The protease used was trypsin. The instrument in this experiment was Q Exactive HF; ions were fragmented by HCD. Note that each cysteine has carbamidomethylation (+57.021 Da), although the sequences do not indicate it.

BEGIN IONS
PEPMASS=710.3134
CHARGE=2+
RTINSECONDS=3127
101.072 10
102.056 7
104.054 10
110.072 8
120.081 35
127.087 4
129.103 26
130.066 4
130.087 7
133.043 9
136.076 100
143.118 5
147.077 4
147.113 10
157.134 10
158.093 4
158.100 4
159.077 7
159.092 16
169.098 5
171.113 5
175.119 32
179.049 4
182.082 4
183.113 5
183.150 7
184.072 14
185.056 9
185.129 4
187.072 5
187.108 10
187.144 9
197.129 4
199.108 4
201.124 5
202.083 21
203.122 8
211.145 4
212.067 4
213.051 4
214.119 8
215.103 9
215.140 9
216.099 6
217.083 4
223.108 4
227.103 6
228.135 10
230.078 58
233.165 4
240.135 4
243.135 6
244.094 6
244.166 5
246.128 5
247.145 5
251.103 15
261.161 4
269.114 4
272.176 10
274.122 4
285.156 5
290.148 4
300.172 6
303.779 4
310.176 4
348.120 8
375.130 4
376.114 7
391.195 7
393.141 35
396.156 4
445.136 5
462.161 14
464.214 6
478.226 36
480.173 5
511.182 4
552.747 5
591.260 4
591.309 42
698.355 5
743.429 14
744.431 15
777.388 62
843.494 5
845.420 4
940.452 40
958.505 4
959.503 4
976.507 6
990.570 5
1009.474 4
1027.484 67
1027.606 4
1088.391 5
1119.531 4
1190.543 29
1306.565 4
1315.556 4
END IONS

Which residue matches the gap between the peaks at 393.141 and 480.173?
The gap amounts to 87.032; the matching residue is serine (S) at residue mass 87.032.

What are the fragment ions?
[(175.119, "y1"), (290.148, "y2"), (391.195, "y3"), (478.226, "y4"), (591.309, "y5"), (777.388, "y6"), (940.452, "y7"), (1027.484, "y8"), (1190.543, "y9"), (230.078, "b2"), (393.141, "b3"), (480.173, "b4"), (158.093, "y1-NH3"), (1009.474, "y8-H2O"), (212.067, "b2-H2O"), (213.051, "b2-NH3"), (375.130, "b3-H2O"), (376.114, "b3-NH3"), (462.161, "b4-H2O"), (202.083, "a2"), (183.113, "LS-H2O internal"), (201.124, "LS internal"), (217.083, "TD internal"), (223.108, "YS-CO internal"), (251.103, "YS internal"), (272.176, "WL-CO internal"), (300.172, "WL internal"), (136.076, "Imm-Y"), (159.092, "Imm-W")]

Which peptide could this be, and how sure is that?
{"NDYSYWLSTDR": 0.99}

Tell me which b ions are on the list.
b2, b3 and b4.

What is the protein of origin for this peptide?
Collagen alpha-5(IV) chain-like (LOC116303504, A0A6P8IPW2, Actinia tenebrosa), residues 1783 to 1793.

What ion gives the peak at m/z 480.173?
Ion b4 is the peak at m/z 480.173: the first 4 residues (NDYS), charge 1+.